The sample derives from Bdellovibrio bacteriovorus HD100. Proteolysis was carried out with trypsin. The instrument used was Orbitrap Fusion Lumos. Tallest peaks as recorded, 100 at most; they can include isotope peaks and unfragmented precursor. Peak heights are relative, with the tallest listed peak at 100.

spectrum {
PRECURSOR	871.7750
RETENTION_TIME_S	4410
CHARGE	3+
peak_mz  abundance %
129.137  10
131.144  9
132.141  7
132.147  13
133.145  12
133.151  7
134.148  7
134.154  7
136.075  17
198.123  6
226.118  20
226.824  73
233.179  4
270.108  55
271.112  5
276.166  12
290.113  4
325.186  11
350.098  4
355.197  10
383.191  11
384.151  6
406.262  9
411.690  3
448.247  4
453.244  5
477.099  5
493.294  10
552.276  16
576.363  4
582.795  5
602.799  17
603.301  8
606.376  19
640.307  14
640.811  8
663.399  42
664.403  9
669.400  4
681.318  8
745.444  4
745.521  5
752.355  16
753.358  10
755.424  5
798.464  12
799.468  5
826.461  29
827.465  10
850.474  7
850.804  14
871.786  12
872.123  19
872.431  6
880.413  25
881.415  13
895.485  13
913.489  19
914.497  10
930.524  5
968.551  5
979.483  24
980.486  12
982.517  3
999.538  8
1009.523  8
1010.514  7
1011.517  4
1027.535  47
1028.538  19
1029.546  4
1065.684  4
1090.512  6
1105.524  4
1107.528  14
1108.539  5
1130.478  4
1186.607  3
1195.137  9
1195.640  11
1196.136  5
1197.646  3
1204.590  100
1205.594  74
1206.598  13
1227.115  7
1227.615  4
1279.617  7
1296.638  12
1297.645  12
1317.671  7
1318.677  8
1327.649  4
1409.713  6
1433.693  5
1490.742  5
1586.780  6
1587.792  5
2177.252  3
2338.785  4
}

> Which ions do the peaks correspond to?
1204.590 -> y10 | 1205.594 -> y10 M+1 | 270.108 -> internal PGD | 1027.535 -> b7 | 663.399 -> b4 | 826.461 -> b5 | 880.413 -> y7 | 979.483 -> y8 | 226.118 -> internal PQ | 606.376 -> b3 | 913.489 -> b6 | 1028.538 -> b7 M+1 | 602.799 -> y10^2 | 136.075 -> imm. Y | 552.276 -> y4 | 752.355 -> y6 | 1107.528 -> y9 | 132.147 -> tag reporter | 1206.598 -> y10 M+2 | 881.415 -> y7 M+1 | 895.485 -> b6-18 | 276.166 -> y2 | 980.486 -> y8 M+1 | 133.145 -> tag reporter | 798.464 -> a5 | 1297.645 -> b10 M+1 | 1296.638 -> b10 | 383.191 -> internal PGDL | 325.186 -> internal PQV | 914.497 -> b6 M+1 | 493.294 -> b2 | 753.358 -> y6 M+1 | 827.465 -> b5 M+1 | 129.137 -> tag reporter | 664.403 -> b4 M+1 | 406.262 -> b1 | 131.144 -> tag reporter | 999.538 -> a7 | 1009.523 -> b7-18 | 681.318 -> y5 | 603.301 -> y10^2 M+1 | 1318.677 -> y11 M+1 | 132.141 -> tag reporter | 1279.617 -> b10-17 | 134.148 -> tag reporter | 1010.514 -> b7-17 | 1317.671 -> y11 | 134.154 -> tag reporter | 133.151 -> tag reporter | 384.151 -> internal NPGD | 1409.713 -> b11 | 198.123 -> internal PQ-28 | 1586.780 -> y14 | 1090.512 -> y9-17 | 1587.792 -> y14 M+1 | 1108.539 -> y9 M+1 | 271.112 -> internal PGD M+1 | 453.244 -> internal PQVQ | 799.468 -> a5 M+1 | 1011.517 -> b7-17 M+1 | 1029.546 -> b7 M+2

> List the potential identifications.
(tmtpro)-TSLGYSNPGDLPQVQAEFETR - 0.99

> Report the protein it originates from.
Outer membrane efflux protein (tolC, Q6MP65), residues 226 to 246.

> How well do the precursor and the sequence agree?
m/z calculated: 871.7754. Resulting error: -0.4 ppm.

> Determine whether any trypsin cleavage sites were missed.
Missed cleavages: none.